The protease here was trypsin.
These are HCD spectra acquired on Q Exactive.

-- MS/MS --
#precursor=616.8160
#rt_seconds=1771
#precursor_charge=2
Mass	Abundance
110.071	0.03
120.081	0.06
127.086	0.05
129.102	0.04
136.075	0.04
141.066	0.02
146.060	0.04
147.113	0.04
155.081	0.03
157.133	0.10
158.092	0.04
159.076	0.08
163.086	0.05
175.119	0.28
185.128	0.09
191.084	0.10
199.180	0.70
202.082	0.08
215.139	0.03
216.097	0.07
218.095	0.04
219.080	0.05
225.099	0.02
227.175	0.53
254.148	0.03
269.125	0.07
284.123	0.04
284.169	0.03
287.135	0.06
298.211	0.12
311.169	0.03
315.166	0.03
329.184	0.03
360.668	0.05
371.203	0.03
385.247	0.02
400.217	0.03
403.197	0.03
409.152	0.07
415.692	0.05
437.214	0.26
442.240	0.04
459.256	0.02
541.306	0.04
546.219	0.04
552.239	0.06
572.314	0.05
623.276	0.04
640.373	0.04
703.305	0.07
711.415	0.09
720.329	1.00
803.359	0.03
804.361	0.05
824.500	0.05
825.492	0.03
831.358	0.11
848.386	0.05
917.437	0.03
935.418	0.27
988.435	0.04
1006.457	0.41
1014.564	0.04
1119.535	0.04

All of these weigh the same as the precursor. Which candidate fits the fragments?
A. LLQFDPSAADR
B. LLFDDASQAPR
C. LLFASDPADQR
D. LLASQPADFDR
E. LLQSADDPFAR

Which one? D, LLASQPADFDR. Count the b and y ions that match: 4 for A, 5 for B, 4 for C, 13 for D and 6 for E.

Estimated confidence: confident, 99%
Labelled peaks: {"immonium F": 120.081, "internal AS-H2O": 141.066, "internal LA-CO": 157.133, "y1-NH3": 158.092, "internal AS": 159.076, "y1": 175.119, "internal LA": 185.128, "a2": 199.180, "internal SQ": 216.097, "b2": 227.175, "internal ASQ-H2O": 269.125, "internal PAD": 284.123, "internal ASQ": 287.135, "b3": 298.211, "y6²⁺": 360.668, "b4": 385.247, "internal LASQ": 400.217, "y7-H2O²⁺": 415.692, "y3": 437.214, "internal PADFD": 546.219, "y4": 552.239, "y5": 623.276, "y6-NH3": 703.305, "y6": 720.329, "y7-NH3": 831.358, "y7": 848.386, "y8": 935.418, "y9": 1006.457, "y10": 1119.535}